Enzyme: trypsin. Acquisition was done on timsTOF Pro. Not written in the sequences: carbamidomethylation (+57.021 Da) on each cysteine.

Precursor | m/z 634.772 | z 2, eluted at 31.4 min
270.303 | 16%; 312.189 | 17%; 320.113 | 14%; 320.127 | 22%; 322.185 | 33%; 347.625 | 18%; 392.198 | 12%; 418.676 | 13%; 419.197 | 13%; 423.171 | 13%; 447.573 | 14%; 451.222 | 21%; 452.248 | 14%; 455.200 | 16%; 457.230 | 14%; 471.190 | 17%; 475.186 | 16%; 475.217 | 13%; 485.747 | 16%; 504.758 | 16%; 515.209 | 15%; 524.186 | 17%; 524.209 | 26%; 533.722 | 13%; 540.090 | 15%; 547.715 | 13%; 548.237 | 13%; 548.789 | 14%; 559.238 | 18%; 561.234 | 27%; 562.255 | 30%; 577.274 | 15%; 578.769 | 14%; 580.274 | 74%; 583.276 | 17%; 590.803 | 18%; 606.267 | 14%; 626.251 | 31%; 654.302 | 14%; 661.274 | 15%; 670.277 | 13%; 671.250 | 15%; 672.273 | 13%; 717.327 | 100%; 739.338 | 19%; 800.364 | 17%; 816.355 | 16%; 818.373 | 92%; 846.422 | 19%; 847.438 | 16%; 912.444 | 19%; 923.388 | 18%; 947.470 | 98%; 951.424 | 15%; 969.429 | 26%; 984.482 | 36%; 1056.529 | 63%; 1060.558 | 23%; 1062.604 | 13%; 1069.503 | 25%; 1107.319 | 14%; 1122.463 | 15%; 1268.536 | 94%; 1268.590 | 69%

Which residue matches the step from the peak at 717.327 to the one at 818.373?
The difference is 101.046, which corresponds to threonine (T), residue mass 101.048.

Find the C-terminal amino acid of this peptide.
That is arginine (R).

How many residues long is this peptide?
The peptide has 10 residues.

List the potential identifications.
FGDMTHEEFR 0.99

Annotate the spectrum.
y5	717.327
p	1268.536
y6	818.373
y4	580.274
y2	322.185
p-17^2	626.251
y4-18	562.255
y9^2	561.234
y8-17^2	524.209
b3	320.127
y3	451.222
y6-18	800.364
b6-18	671.250
b9^2	547.715
y7^2	475.217

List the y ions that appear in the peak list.
y2, y3, y4, y5, y6, y7 and y9.